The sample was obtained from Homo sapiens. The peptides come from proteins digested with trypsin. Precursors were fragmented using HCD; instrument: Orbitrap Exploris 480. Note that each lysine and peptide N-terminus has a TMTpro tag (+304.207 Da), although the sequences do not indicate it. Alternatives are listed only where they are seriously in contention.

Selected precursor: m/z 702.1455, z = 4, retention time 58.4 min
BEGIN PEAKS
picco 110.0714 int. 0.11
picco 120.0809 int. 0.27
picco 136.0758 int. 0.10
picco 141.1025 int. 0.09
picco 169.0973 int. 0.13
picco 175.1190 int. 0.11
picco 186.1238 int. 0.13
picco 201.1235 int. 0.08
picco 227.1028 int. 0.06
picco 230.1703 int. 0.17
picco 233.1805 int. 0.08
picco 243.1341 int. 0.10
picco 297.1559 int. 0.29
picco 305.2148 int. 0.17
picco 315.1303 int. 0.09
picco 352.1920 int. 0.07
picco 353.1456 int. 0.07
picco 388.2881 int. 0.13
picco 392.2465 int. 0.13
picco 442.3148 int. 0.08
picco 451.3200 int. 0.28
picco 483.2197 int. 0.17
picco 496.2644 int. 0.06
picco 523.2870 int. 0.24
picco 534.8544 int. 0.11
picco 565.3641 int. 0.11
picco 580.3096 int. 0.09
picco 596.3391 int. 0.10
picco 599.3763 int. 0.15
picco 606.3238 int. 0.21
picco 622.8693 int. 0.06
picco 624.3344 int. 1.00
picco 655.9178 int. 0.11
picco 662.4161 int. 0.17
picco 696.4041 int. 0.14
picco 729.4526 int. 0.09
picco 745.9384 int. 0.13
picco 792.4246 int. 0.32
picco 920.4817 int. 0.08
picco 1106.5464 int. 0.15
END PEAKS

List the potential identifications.
SMTPAQADLEFLENAKK, very high, 99%

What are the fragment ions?
imm. F 120.0809, int PA-28 141.1025, int PA 169.0973, int LE 243.1341, int PAQ 297.1559, tag ion 305.2148, int QAD 315.1303, b1 392.2465, y2(2+) 442.3148, y1 451.3200, int PAQAD 483.2197, b2 523.2870, y4(2+) 534.8544, a3 596.3391, y5(2+) 599.3763, b3-18 606.3238, b3 624.3344, y6(2+) 655.9178, y7(2+) 729.4526, b5 792.4246, b6 920.4817, b8 1106.5464

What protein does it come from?
Protein 4.1 (EPB41, P11171), residues 376 to 392.

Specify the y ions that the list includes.
y1, y2, y4, y5, y6 and y7.

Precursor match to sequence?
Computed m/z 702.1464, giving -1.2 ppm error.

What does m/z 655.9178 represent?
m/z 655.9178, ion y6(2+), the last 6 residues (LENAKK), charge 2+.